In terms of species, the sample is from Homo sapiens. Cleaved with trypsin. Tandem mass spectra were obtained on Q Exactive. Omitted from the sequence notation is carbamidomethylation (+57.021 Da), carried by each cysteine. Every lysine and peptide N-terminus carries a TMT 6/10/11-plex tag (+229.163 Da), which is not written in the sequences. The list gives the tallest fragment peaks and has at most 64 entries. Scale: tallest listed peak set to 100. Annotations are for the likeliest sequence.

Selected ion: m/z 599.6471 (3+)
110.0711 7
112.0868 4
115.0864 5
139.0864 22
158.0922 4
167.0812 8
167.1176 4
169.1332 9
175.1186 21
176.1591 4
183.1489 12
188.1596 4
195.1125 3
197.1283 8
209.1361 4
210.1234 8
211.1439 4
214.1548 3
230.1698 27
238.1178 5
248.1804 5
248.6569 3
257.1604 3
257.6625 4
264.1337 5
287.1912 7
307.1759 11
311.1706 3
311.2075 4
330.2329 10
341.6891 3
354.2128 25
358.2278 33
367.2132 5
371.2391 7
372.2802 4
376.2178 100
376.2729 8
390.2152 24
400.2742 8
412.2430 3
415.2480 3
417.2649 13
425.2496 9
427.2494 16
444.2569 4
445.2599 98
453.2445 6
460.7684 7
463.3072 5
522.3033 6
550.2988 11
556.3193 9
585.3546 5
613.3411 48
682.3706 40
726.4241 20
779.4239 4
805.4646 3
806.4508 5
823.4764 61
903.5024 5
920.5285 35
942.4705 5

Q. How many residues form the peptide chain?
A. It has 16 residues.

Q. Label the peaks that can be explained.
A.
175.1186 → y1
371.2391 → y3
556.3193 → y6
307.1759 → y7(2+)
726.4241 → y8
823.4764 → y9
412.2430 → y9(2+)
920.5285 → y10
460.7684 → y10(2+)
358.2278 → b1
445.2599 → b2
158.0922 → y1-NH3
257.1604 → y2-NH3
354.2128 → y3-NH3
425.2496 → y4-NH3
806.4508 → y9-NH3
903.5024 → y10-NH3
427.2494 → b2-H2O
682.3706 → b5-H3PO4
779.4239 → b6-H3PO4
330.2329 → a1
417.2649 → a2
167.1176 → int(PP-CO)
169.1332 → int(PV-CO)
183.1489 → int(PL-CO)
195.1125 → int(PP)
197.1283 → int(PV)
211.1439 → int(PL)
453.2445 → int(PLGGGA)
112.0868 → Imm-R-NH3
230.1698 → cleaved tag

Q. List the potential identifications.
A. QSPAS[Phospho]PPPLGGGAPVR
Confidence: 0.98
Runners-up: -

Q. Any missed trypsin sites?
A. Missed sites: 0.

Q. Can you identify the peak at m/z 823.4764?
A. The ion y9 gives the peak at m/z 823.4764; it corresponds to the last 9 residues (PLGGGAPVR), charge 1+.